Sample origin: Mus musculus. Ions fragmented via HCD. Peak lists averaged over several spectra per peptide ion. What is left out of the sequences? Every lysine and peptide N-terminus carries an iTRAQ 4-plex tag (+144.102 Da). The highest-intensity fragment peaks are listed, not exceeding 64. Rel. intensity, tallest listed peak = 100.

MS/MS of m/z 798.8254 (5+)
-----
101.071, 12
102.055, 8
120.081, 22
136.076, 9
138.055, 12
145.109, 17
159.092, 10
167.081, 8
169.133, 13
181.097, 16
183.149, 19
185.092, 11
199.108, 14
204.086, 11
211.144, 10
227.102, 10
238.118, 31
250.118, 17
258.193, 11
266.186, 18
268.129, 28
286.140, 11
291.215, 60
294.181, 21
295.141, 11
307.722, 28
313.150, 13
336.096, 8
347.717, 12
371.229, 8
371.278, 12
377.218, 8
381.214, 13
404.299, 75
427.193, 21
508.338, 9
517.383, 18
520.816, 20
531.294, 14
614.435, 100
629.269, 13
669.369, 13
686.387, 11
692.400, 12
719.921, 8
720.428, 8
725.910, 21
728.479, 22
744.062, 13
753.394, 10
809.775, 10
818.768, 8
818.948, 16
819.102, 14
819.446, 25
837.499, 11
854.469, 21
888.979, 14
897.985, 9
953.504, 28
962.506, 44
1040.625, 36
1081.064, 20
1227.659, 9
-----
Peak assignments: Q immonium = 101.071, E immonium = 102.055, intact tag = 145.109, W immonium = 159.092, internal-PS-H2O = 167.081, internal-PT-H2O = 181.097, internal-LP-CO = 183.149, internal-PS = 185.092, internal-PT = 199.108, internal-LP = 211.144, internal-EP = 227.102, b1 = 258.193, internal-PTS-H2O = 268.129, internal-PTS = 286.140, y1 = 291.215, internal-PPV = 294.181, internal-PSQ-H2O = 295.141, y4^2 = 307.722, internal-PSQ = 313.150, internal-PGT[+79.9663] = 336.096, b2 = 371.278, y2 = 404.299, internal-PSQN = 427.193, b3 = 508.338, y3 = 517.383, y8^2 = 520.816, y4 = 614.435, internal-PGT[+79.9663]PPV = 629.269, b10^2 = 669.369, y12^2 = 719.921, y12^2 13C = 720.428, b11^2 = 725.910, y5 = 728.479, b12^2 = 818.948, b12^2 13C = 819.446, b6 = 837.499, b13^2 = 854.469, b14-H2O^2 = 888.979, b14^2 = 897.985, b15-H2O^2 = 953.504, b15^2 = 962.506, y8 = 1040.625, b18-H3PO4^2 = 1081.064, b21-H3PO4^2 = 1227.659
Assignment: LIHTLDDRTQLWASEPGT[+79.9663]PPVPTSLPSQNPILK
Chance of being right: 0.85
Other candidates: LIHTLDDRTQLWAS[+79.9663]EPGTPPVPTSLPSQNPILK (confidence 0.10)
Modified residues: phosphorylation on T18 | Elemental formula: C171[13C]6H286N45[15N]2O55P | Calculated mass: 3989.0907 Da | Intensity explained: 77% | Bonds covered: 17 of 32 | Residues the ladder does not order: T4-D6, D7-Q10, P16-V21, P22-L25, P26-Q28